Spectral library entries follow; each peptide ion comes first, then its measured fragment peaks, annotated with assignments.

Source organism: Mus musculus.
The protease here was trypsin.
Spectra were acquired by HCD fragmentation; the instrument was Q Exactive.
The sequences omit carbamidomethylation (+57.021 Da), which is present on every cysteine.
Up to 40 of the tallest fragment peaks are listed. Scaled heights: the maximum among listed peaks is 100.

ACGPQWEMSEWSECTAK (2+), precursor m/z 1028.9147
138.054  19
147.113  6 "y1"
155.081  12 "int. GP"
198.087  13
204.084  6
215.049  7
218.150  14 "y2"
226.118  41 "int. PQ"
232.075  19 "b2"
283.139  31 "int. GPQ"
289.097  14 "b3"
319.198  17 "y3"
403.174  13
441.225  6
443.170  14 "int. CGPQ"
479.229  43 "y4"
497.184  16 "b5-17"
514.208  25 "b5"
541.243  12 "int. PQWE"
598.265  7
608.272  17 "y5"
672.292  20 "a6"
683.264  12 "b6-17"
695.301  56 "y6"
700.284  26 "b6"
829.333  15 "b7"
881.382  56 "y7"
884.867  15 "y14^2"
885.376  23 "y14^2+i"
1010.416  24 "y8"
1097.454  83 "y9"
1228.499  100 "y10"
1339.530  20 "y11-18"
1357.540  99 "y11"
1526.587  6 "y12-17"
1543.620  83 "y12"
1768.736  12 "y14"
1769.686  6
1825.751  20 "y15"
1826.727  22
Confidence in the match: 0.99

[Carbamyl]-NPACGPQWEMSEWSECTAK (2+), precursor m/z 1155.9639
147.112  8 "y1"
158.055  8 "b1"
218.149  9 "y2"
226.119  9 "int. PQ"
255.108  15 "b2"
283.140  8 "int. GPQ"
295.141  10
301.133  8
319.198  12 "y3"
326.147  14 "b3"
329.127  39 "int. PAC"
386.149  16 "int. PACG"
443.172  11 "int. CGPQ"
479.229  26 "y4"
608.271  15 "y5"
611.261  26 "int. PACGPQ"
695.305  38 "y6"
769.343  9
797.331  14
798.349  8
881.383  34 "y7"
884.872  12 "y14^2"
885.864  6
926.381  20
985.390  5
993.399  11 "y16^2"
1010.429  13 "y8"
1057.424  11
1068.933  15 "y18-17^2"
1077.441  100 "y18^2"
1097.452  42 "y9"
1228.495  44 "y10"
1273.499  11
1357.542  43 "y11"
1543.604  39 "y12"
1654.650  5 "y13-17"
1768.725  26 "y14"
1825.752  38 "y15"
1985.754  12 "y16"
1986.823  14
Confidence in the match: 0.85

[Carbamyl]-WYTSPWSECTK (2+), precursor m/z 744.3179
136.076  6 "imm Y"
157.875  3
159.091  26 "imm W"
171.076  4
185.071  3
187.072  5
187.087  63
202.097  14 "a1"
205.531  3
230.092  60 "b1"
284.142  4 "int. PW"
291.919  3
299.062  6
300.062  6
301.059  4
322.154  4
350.152  5
360.032  6
361.022  4
393.157  18 "b2"
408.193  15 "y3"
433.188  6
454.204  14 "y7^2"
467.554  3
476.194  21 "b3-18"
494.207  5 "b3"
537.234  13 "y4"
563.224  4 "b4-18"
564.238  4
624.270  22 "y5"
721.693  4
810.355  10 "y6"
907.398  100 "y7"
994.430  38 "y8"
1095.477  47 "y9"
1116.750  3
1258.541  21 "y10"
Confidence in the match: 0.85